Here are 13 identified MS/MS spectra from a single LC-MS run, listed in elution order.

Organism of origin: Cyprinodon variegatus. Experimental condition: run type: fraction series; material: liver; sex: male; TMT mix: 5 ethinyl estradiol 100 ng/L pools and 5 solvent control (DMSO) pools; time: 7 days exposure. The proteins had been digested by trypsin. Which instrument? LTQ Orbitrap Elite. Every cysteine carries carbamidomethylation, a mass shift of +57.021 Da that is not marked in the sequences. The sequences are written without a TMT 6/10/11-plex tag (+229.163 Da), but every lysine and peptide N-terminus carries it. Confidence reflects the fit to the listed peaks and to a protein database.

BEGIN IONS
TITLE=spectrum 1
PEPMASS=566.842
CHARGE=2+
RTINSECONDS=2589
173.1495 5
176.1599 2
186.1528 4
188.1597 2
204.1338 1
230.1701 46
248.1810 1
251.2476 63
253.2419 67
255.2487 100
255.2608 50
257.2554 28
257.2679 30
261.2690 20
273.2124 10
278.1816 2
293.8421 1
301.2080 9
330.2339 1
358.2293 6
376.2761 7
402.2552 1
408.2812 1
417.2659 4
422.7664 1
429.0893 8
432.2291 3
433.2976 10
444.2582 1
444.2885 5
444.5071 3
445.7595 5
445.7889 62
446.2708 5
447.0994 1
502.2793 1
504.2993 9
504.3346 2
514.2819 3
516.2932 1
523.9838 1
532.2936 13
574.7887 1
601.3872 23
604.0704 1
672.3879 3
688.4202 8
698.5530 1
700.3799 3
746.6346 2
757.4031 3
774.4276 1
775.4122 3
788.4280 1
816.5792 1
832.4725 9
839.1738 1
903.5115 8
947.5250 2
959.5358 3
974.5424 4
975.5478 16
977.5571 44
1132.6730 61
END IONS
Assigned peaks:
- y1, 376.2761
- y2, 433.2976
- y3, 504.3346
- y4, 601.3872
- y5, 688.4202
- y7, 832.4725
- b1, 301.2080
- b2, 358.2293
- b4, 532.2936
- b6, 700.3799
- b7, 757.4031
- b4-H2O, 514.2819
- a1, 273.2124
- a2, 330.2339
- a3, 417.2659
- a4, 504.2993
- a6, 672.3879
- prec, 1132.6730
- cleaved tag, 230.1701
Putative IDs:
1) AGSSPAGK (prob. 0.90)
Chemical formula: C43[13C]8H87N11[15N]2O15
Monoisotopic mass: 1131.6654 Da
Bond coverage: 7 of 7
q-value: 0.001

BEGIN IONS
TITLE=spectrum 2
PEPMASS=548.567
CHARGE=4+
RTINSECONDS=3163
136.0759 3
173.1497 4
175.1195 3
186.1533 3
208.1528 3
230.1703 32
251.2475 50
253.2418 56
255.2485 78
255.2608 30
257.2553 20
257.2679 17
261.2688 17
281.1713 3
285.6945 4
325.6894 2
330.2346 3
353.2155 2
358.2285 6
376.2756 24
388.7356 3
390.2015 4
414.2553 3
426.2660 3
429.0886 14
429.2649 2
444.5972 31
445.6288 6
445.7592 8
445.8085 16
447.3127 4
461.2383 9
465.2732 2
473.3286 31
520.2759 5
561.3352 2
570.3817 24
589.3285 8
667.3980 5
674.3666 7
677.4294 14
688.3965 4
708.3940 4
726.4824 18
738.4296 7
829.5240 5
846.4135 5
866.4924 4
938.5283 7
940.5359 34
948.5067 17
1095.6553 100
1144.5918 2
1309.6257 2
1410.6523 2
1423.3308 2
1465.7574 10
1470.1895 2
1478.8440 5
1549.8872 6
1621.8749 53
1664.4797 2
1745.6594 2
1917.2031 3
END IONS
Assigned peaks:
- y1, 376.2756
- y2, 473.3286
- y3, 570.3817
- y3++, 285.6945
- y9++, 708.3940
- b4++, 353.2155
- b5++, 388.7356
- b7, 948.5067
- b11, 1621.8749
- y4-H2O, 667.3980
- b2-NH3, 426.2660
- b3-NH3, 589.3285
- b4-NH3, 688.3965
- int. DSKN, 674.3666
- imm Y, 136.0759
- cleaved tag, 230.1703
Putative IDs:
1) RGYVAGDSKNDPPK (prob. 0.90)
Chemical formula: C88[13C]12H162N23[15N]3O28
Monoisotopic mass: 2190.2366 Da
Bond coverage: 6 of 13
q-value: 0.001

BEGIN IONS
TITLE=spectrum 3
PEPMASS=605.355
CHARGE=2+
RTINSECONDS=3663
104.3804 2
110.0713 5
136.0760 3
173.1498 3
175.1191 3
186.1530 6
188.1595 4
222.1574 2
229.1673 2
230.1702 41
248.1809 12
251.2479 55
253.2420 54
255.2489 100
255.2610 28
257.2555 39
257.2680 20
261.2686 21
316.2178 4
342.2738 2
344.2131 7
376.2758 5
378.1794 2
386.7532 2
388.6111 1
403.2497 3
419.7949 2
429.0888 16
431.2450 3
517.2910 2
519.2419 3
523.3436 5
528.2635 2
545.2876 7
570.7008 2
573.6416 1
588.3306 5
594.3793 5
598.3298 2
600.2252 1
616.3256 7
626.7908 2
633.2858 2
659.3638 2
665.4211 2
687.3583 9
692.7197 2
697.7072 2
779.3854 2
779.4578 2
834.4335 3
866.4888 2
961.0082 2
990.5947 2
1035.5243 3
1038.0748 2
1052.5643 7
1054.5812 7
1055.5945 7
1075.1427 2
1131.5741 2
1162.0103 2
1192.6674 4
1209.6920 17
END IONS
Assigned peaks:
- y1, 376.2758
- y2, 523.3436
- y3, 594.3793
- y4, 665.4211
- y5, 779.4578
- y6, 866.4888
- b1, 344.2131
- b2, 431.2450
- b3, 545.2876
- b4, 616.3256
- b5, 687.3583
- b6, 834.4335
- b3-NH3, 528.2635
- a1, 316.2178
- a2, 403.2497
- a3, 517.2910
- a4, 588.3306
- a5, 659.3638
- prec, 1209.6920
- cleaved tag, 230.1702
Putative IDs:
1) NSNAAFK (prob. 0.90)
Chemical formula: C48[13C]8H90N12[15N]2O15
Monoisotopic mass: 1208.6919 Da
Bond coverage: 6 of 6
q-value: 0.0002

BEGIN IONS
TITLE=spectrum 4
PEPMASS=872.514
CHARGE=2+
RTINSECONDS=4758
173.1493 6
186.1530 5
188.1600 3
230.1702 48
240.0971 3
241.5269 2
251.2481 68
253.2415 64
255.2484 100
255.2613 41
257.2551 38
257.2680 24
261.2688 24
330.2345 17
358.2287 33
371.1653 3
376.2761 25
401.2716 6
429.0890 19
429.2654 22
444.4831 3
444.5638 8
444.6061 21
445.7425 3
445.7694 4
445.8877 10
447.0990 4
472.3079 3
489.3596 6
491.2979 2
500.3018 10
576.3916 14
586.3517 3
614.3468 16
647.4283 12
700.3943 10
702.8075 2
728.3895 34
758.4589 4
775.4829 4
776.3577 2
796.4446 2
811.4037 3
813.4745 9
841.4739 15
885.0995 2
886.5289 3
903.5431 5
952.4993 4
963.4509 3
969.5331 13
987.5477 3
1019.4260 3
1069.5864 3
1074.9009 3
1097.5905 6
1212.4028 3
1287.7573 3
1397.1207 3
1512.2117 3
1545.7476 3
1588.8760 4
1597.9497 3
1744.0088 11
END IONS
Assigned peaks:
- y1, 376.2761
- y2, 489.3596
- y3, 576.3916
- y4, 647.4283
- y5, 775.4829
- y6, 903.5431
- b1, 358.2287
- b2, 429.2654
- b3, 500.3018
- b4, 614.3468
- b5, 728.3895
- b6, 841.4739
- b7, 969.5331
- b8, 1097.5905
- y5-NH3, 758.4589
- b7-NH3, 952.4993
- a1, 330.2345
- a2, 401.2716
- a3, 472.3079
- a4, 586.3517
- a5, 700.3943
- a6, 813.4745
- prec, 1744.0088
- int. AANN, 371.1653
- cleaved tag, 230.1702
Putative IDs:
1) QAANNLQQASLK (prob. 0.99)
Chemical formula: C69[13C]8H132N20[15N]2O23
Monoisotopic mass: 1743.0045 Da
Bond coverage: 11 of 11
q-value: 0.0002

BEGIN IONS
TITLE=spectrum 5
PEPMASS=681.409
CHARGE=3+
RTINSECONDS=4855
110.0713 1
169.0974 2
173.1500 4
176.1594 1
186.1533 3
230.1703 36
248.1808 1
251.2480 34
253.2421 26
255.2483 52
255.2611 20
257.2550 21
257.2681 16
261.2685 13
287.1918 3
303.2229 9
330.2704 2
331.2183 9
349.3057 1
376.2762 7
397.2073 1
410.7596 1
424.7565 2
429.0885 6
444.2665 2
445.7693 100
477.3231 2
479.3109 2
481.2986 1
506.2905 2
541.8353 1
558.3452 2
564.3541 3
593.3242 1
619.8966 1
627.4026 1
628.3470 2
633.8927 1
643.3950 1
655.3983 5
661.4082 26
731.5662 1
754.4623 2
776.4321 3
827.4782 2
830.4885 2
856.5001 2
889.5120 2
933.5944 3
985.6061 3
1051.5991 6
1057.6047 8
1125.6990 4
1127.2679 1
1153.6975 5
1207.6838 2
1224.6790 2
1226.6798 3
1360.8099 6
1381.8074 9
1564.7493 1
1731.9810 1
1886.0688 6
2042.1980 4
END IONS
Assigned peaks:
- y1, 376.2762
- y2, 477.3231
- y3, 564.3541
- y4, 661.4082
- y5, 776.4321
- y6, 889.5120
- y8, 1057.6047
- y12++, 856.5001
- b1, 331.2183
- b4, 628.3470
- b5, 985.6061
- b6++, 541.8353
- b7, 1153.6975
- b8++, 633.8927
- b9, 1381.8074
- y4-H2O, 643.3950
- b3-H2O, 481.2986
- a1, 303.2229
- a7, 1125.6990
- prec, 2042.1980
- cleaved tag, 230.1703
Putative IDs:
1) TPAEKPALDPSTK (prob. 0.99)
Chemical formula: C83[13C]12H159N18[15N]3O27
Monoisotopic mass: 2041.2028 Da
Bond coverage: 10 of 12
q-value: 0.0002

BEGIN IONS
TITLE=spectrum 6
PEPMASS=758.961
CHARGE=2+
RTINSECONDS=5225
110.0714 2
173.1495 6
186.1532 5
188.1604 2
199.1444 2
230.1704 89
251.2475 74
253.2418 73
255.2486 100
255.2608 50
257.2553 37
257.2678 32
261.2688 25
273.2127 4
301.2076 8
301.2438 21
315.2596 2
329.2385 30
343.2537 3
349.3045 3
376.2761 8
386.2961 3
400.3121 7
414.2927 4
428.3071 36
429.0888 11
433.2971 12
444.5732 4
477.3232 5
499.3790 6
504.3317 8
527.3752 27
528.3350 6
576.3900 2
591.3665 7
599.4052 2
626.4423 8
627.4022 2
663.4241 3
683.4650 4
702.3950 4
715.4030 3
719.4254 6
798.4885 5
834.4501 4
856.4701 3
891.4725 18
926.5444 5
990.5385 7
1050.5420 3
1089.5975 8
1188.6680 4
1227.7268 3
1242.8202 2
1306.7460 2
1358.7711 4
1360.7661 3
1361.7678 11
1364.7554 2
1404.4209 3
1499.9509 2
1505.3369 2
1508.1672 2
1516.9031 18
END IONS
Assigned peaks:
- y1, 376.2761
- y2, 433.2971
- y3, 504.3317
- y4, 591.3665
- y5, 719.4254
- y6, 834.4501
- y7, 891.4725
- y8, 990.5385
- y9, 1089.5975
- y10, 1188.6680
- b1, 329.2385
- b2, 428.3071
- b3, 527.3752
- b4, 626.4423
- b5, 683.4650
- b6, 798.4885
- b7, 926.5444
- y5-NH3, 702.3950
- a1, 301.2438
- a2, 400.3121
- a3, 499.3790
- prec, 1516.9031
- cleaved tag, 230.1704
Putative IDs:
1) VVVVGDQSAGK (prob. 0.99)
Chemical formula: C61[13C]8H119N15[15N]2O20
Monoisotopic mass: 1515.9026 Da
Bond coverage: 10 of 10
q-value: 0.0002

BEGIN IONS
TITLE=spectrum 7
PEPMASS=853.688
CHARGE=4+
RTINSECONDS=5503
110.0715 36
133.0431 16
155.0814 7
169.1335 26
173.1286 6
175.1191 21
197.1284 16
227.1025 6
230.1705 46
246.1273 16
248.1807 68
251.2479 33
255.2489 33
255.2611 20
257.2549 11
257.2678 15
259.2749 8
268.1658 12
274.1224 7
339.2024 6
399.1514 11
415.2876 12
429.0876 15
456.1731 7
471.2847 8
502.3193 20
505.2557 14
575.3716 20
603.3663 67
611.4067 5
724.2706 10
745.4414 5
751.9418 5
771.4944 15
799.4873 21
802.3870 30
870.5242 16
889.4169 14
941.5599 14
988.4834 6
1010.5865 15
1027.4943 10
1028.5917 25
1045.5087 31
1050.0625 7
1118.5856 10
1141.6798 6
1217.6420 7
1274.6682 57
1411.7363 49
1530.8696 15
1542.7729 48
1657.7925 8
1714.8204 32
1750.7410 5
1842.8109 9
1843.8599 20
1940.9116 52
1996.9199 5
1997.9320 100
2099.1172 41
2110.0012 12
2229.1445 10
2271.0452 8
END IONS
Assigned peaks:
- y1, 175.1191
- y4, 505.2557
- y7, 802.3870
- y8, 889.4169
- y9, 988.4834
- y10, 1045.5087
- b11, 1530.8696
- b17, 2099.1172
- b17++, 1050.0625
- y10-H2O, 1027.4943
- imm H, 110.0715
- imm C(cam), 133.0431
- cleaved tag, 230.1705
Putative IDs:
1) TSGKPVAASLCIGPEGDMHGVSPAECAVR (prob. 0.90)
Chemical formula: C138[13C]8H241N39[15N]2O46S3
Monoisotopic mass: 3410.7151 Da
Bond coverage: 8 of 28
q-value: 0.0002

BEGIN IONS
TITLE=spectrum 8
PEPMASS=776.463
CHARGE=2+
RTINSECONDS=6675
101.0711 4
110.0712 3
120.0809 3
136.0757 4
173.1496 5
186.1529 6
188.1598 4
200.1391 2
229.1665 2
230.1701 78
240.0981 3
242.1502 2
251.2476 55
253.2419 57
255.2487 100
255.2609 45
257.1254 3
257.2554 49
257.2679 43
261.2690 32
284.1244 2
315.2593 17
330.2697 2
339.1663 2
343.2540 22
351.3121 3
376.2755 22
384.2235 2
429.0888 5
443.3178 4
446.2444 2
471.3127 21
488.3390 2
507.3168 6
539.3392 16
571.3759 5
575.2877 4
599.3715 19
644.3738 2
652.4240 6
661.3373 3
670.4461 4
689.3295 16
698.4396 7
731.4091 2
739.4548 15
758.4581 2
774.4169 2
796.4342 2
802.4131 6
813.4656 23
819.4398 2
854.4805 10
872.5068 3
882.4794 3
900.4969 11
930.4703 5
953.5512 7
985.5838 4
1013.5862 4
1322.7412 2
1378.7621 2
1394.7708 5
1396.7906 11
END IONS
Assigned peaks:
- y1, 376.2755
- y2, 539.3392
- y3, 652.4240
- y4, 739.4548
- y5, 854.4805
- y6, 953.5512
- b1, 343.2540
- b2, 471.3127
- b3, 599.3715
- b4, 698.4396
- b5, 813.4656
- b6, 900.4969
- b7, 1013.5862
- b5-NH3, 796.4342
- b6-H2O, 882.4794
- a1, 315.2593
- a2, 443.3178
- a3, 571.3759
- a4, 670.4461
- a6, 872.5068
- a7, 985.5838
- imm Q, 101.0711
- imm Y, 136.0757
- cleaved tag, 230.1701
Putative IDs:
1) LQQVDSLYK (prob. 0.99)
Chemical formula: C65[13C]8H120N14[15N]2O20
Monoisotopic mass: 1550.9074 Da
Bond coverage: 8 of 8
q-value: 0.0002

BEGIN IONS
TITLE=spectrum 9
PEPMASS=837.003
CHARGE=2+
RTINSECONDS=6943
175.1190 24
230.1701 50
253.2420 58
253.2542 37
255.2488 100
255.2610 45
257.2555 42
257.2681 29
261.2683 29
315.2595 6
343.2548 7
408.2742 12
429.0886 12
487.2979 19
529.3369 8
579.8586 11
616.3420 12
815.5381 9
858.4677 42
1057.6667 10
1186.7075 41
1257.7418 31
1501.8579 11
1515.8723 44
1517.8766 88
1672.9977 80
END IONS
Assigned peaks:
- y1, 175.1190
- y4, 487.2979
- y5, 616.3420
- y7, 858.4677
- b1, 343.2548
- b3, 815.5381
- b5, 1057.6667
- b5++, 529.3369
- b6, 1186.7075
- b7, 1257.7418
- a1, 315.2595
- prec, 1672.9977
- cleaved tag, 230.1701
Putative IDs:
1) IKDLEEALQR (prob. 0.99)
Chemical formula: C68[13C]8H131N17[15N]2O22
Monoisotopic mass: 1671.9925 Da
Bond coverage: 6 of 9
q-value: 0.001

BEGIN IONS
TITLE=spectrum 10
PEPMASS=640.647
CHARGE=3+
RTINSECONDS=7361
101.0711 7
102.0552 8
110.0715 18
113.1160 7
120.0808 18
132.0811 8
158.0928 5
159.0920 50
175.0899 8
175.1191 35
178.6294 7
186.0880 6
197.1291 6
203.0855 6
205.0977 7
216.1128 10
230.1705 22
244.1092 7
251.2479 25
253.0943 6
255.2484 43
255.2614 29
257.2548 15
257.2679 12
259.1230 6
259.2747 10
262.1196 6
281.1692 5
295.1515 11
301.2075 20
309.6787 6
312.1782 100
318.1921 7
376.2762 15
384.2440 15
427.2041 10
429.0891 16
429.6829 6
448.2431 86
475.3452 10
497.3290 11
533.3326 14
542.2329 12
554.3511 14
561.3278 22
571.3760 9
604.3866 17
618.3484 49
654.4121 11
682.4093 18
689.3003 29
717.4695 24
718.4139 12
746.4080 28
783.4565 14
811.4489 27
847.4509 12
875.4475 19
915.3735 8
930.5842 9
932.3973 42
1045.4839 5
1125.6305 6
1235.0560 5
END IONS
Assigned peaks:
- y1, 175.1191
- y2, 312.1782
- y3, 427.2041
- y4, 542.2329
- y5, 689.3003
- y7, 932.3973
- y8, 1045.4839
- b1, 301.2075
- b2, 448.2431
- b3, 561.3278
- b4, 618.3484
- b5, 746.4080
- b6, 875.4475
- y1-NH3, 158.0928
- y2-NH3, 295.1515
- y3-H2O++, 205.0977
- y6-NH3++, 429.6829
- y7-NH3, 915.3735
- b2-CH4SO, 384.2440
- b3-CH4SO, 497.3290
- b4-CH4SO, 554.3511
- b5-CH4SO, 682.4093
- b6-CH4SO, 811.4489
- a3, 533.3326
- a5, 718.4139
- a6, 847.4509
- int. GQ, 186.0880
- int. GW-CO, 216.1128
- int. GW, 244.1092
- int. DH, 253.0943
- imm Q, 101.0711
- imm E, 102.0552
- imm H, 110.0715
- imm F, 120.0808
- imm W, 159.0920
- cleaved tag, 230.1705
Putative IDs:
1) AM[Oxidation]LGQEIGWFDDHR (prob. 0.99)
Chemical formula: C82[13C]4H127N22[15N]O25S
Monoisotopic mass: 1918.9199 Da
Bond coverage: 12 of 13
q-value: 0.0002

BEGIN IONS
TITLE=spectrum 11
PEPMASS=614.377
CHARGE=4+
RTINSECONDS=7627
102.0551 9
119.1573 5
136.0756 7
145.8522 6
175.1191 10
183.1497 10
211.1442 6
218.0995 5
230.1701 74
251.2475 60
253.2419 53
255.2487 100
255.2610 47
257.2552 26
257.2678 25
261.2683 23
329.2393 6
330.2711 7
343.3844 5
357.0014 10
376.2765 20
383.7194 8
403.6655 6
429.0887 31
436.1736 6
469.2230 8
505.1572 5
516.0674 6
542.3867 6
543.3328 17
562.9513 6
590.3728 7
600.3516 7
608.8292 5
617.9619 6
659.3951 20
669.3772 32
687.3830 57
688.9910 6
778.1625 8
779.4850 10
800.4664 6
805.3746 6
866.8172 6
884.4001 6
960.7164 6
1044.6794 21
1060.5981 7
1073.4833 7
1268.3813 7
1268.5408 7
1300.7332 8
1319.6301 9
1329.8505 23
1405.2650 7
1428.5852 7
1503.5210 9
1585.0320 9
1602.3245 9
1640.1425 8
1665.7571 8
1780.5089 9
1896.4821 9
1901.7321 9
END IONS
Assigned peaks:
- y1, 376.2765
- y3, 590.3728
- y5, 1044.6794
- y8, 1329.8505
- y10++, 779.4850
- b1, 329.2393
- b3, 543.3328
- b4, 600.3516
- b5, 687.3830
- b5-H2O, 669.3772
- a5, 659.3951
- int. LAK, 542.3867
- imm E, 102.0551
- cleaved tag, 230.1701
Putative IDs:
1) VVDGSPIEVTLAKPVDK (prob. 0.98)
Chemical formula: C103[13C]12H195N22[15N]3O32
Monoisotopic mass: 2453.4714 Da
Bond coverage: 9 of 16
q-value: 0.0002

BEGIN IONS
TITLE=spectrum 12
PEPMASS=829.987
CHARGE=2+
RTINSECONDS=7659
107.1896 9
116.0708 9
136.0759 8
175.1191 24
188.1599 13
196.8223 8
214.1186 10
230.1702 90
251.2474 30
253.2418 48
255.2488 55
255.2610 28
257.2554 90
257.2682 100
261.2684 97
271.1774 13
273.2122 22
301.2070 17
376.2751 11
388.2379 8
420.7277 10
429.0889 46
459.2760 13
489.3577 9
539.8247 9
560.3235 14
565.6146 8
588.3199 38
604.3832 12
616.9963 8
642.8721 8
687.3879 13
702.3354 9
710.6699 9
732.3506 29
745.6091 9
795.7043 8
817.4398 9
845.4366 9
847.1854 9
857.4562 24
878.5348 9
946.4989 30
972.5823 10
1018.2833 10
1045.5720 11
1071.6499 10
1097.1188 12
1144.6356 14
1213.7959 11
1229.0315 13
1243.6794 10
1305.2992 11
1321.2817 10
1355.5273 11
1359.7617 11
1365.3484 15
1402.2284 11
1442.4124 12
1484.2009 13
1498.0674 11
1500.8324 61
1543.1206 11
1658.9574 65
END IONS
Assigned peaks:
- y1, 175.1191
- y9, 972.5823
- y10, 1071.6499
- b1, 301.2070
- b2, 388.2379
- b3, 459.2760
- b4, 588.3199
- b5, 687.3879
- b8, 946.4989
- b9, 1045.5720
- b10, 1144.6356
- y2-NH3, 271.1774
- b7-H2O, 857.4562
- a1, 273.2122
- a4, 560.3235
- prec, 1658.9574
- cleaved tag, 230.1702
Putative IDs:
1) ASAEVSTAVVNIIR (prob. 0.99)
Chemical formula: C69[13C]4H128N19[15N]O23
Monoisotopic mass: 1657.9566 Da
Bond coverage: 9 of 13
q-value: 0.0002

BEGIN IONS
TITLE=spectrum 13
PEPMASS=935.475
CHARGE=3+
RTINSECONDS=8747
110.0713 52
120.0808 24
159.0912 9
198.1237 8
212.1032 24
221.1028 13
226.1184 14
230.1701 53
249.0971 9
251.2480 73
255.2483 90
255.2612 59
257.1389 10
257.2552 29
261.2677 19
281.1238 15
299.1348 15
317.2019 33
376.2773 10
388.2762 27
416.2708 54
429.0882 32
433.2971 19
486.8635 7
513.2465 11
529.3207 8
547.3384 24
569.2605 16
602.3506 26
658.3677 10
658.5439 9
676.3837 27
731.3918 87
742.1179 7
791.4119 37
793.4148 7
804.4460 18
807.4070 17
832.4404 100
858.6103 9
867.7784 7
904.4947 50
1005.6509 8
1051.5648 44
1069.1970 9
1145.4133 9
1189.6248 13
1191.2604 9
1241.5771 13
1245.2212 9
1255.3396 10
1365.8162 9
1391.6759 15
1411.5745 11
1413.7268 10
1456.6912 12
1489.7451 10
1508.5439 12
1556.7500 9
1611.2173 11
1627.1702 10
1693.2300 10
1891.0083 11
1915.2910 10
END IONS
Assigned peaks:
- y1, 376.2773
- y2, 433.2971
- y3, 547.3384
- y4, 676.3837
- y5, 791.4119
- y6, 904.4947
- y7, 1051.5648
- y10, 1413.7268
- b1, 317.2019
- b2, 416.2708
- b3, 602.3506
- b4, 731.3918
- b5, 832.4404
- b10, 1391.6759
- y4-H2O, 658.3677
- a2, 388.2762
- a5, 804.4460
- int. PQ-CO, 198.1237
- int. PN, 212.1032
- int. PQ, 226.1184
- int. PNS-H2O, 281.1238
- int. PNS, 299.1348
- int. HFLD, 513.2465
- imm H, 110.0713
- imm F, 120.0808
- imm W, 159.0912
- cleaved tag, 230.1701
Putative IDs:
1) SVWETPNSFNPQHFLDENGK (prob. 0.99)
Chemical formula: C121[13C]8H188N30[15N]2O38
Monoisotopic mass: 2803.3971 Da
Bond coverage: 13 of 19
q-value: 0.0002